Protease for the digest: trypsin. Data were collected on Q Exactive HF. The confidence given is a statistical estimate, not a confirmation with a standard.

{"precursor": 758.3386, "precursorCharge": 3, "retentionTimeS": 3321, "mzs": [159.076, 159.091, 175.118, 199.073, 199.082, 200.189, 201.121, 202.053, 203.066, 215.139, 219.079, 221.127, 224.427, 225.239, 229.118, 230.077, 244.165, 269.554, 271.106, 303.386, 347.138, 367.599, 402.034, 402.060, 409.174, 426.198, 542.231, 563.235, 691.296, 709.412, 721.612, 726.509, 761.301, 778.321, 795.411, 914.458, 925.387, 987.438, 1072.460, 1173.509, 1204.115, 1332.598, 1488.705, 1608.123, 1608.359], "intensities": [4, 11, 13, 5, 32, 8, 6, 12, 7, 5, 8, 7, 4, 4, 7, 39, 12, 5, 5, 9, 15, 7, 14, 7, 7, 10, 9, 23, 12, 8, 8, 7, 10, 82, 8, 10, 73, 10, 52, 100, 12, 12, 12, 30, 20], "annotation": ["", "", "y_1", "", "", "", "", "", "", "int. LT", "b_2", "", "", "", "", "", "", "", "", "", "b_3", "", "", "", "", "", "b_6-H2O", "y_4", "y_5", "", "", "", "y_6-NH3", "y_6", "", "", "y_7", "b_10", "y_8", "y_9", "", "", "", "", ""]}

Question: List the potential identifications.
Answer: AM[+15.9949]QVGGNQNALTFFSQNNC[+57.0215]R
Estimated confidence: very likely

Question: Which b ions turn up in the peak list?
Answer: b2, b3 and b10.

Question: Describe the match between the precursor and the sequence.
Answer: Error -7.6 ppm vs. calculated m/z 758.3444.